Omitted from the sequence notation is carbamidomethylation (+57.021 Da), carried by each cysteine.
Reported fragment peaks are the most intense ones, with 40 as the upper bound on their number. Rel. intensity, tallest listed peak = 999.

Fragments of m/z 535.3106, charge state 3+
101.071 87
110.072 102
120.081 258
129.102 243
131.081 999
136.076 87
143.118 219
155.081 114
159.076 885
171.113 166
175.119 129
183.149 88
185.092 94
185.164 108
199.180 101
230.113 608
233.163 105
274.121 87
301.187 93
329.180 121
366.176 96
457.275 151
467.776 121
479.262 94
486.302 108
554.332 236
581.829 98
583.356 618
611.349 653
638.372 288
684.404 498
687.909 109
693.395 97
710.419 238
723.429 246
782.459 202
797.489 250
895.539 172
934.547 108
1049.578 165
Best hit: ASAVIIDHLTPPLTR
Estimated confidence: 65%
Close rivals: SAAVIIDHLTPPLTR (20%)
Different peptides fit this precursor.
Observed mass: 1602.910 Da
Labelled peaks for the leading candidate: 110.07 imm H, 131.08 a2, 143.12 internal AV-CO, 159.08 b2, 171.11 internal AV, 175.12 y1, 230.11 b3, 301.19 a4, 329.18 b4, 366.18 internal IDH, 467.78 y8++, 479.26 internal IIDH, 486.30 y4, 581.83 y10++, 583.36 y5, 638.37 y11++, 684.40 y6, 687.91 y12++, 723.43 y13++, 797.49 y7, 934.55 y8, 1049.58 y9

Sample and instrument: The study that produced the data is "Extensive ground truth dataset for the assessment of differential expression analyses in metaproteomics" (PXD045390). Proteolysis: trypsin. Instrument = Orbitrap Exploris 480; fragmentation = HCD.